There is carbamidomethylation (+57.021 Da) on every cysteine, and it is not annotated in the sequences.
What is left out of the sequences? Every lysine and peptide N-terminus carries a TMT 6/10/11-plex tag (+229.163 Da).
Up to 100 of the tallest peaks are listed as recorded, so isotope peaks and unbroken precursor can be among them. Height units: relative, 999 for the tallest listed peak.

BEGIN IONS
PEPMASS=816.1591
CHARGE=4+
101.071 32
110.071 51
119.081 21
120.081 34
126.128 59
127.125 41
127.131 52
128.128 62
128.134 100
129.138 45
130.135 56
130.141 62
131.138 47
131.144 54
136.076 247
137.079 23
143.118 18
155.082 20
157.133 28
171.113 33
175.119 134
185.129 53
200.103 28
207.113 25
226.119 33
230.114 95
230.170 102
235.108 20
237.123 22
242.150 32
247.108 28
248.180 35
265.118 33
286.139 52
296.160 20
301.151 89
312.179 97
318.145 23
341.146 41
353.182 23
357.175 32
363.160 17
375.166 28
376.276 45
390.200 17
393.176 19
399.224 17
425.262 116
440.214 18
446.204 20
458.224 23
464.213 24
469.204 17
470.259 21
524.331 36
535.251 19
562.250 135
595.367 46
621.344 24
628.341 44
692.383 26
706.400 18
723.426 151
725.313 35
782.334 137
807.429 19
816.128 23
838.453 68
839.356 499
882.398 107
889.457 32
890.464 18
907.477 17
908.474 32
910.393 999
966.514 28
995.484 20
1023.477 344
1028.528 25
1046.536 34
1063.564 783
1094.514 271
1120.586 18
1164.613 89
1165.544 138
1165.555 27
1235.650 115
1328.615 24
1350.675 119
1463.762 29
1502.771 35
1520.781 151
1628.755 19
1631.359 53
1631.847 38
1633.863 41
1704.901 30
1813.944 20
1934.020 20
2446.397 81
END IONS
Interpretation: CGDYGGALAAYTQALGLDATPQDQAVLHR, probability 99%
Modified residues: only the fixed ones
Mass error: -0.4 ppm
Backbone bonds with an ion: 26 of 28
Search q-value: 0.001
Organism: Homo sapiens
Neutral mass: 3260.607 Da
Annotation:
m/z 101.071: imm(Q)
m/z 110.071: imm(H)
m/z 126.128: tag reporter
m/z 127.125: tag reporter
m/z 127.131: tag reporter
m/z 128.128: tag reporter
m/z 128.134: tag reporter
m/z 129.138: tag reporter
m/z 130.135: tag reporter
m/z 130.141: tag reporter
m/z 131.138: tag reporter
m/z 131.144: tag reporter
m/z 136.076: imm(Y)
m/z 137.079: imm(Y) 13C
m/z 143.118: internal-LG-28
m/z 157.133: internal-AL-28
m/z 171.113: internal-LG
m/z 175.119: y1
m/z 185.129: internal-AL
m/z 200.103: internal-QA
m/z 207.113: internal-AY-28
m/z 226.119: internal-PQ
m/z 230.114: internal-TQ
m/z 230.170: whole tag
m/z 235.108: internal-AY
m/z 237.123: internal-YT-28
m/z 242.150: internal-GAL
m/z 247.108: internal-YT-18
m/z 265.118: internal-YT
m/z 286.139: internal-GLD
m/z 301.151: internal-TQA
m/z 312.179: y2
m/z 341.146: internal-PQD
m/z 357.175: internal-GLDA
m/z 375.166: internal-YTQ-18
m/z 390.200: b1
m/z 393.176: internal-YTQ
m/z 399.224: internal-LGLD
m/z 425.262: y3
m/z 464.213: internal-AYTQ
m/z 469.204: internal-PQDQ
m/z 524.331: y4
m/z 562.250: b3
m/z 595.367: y5
m/z 706.400: y6-17
m/z 723.426: y6
m/z 725.313: b4
m/z 782.334: b5
m/z 838.453: y7
m/z 839.356: b6
m/z 882.398: a7
m/z 908.474: y17-17^2+
m/z 910.393: b7
m/z 966.514: y8
m/z 995.484: a8
m/z 1023.477: b8
m/z 1046.536: y9-17
m/z 1063.564: y9
m/z 1094.514: b9
m/z 1164.613: y10
m/z 1165.555: b10
m/z 1235.650: y11
m/z 1328.615: b11
m/z 1350.675: y12
m/z 1463.762: y13
m/z 1502.771: y14-18
m/z 1520.781: y14
m/z 1628.755: b14
m/z 1633.863: y15
m/z 1704.901: y16
m/z 1934.020: y18

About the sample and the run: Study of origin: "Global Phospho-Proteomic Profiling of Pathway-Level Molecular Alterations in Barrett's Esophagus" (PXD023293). The sample analysed here came from Homo sapiens. Conditions of this sample: material: esophageal biopsy; multiplexed: Barrett's esophagus, paired adjacent normal and non-Barrett's control biopsies. Peptides were produced with trypsin as the protease. The measurements were made on Q Exactive HF-X. Fragment peaks have been charge-reduced to 1+ wherever their charge could be determined.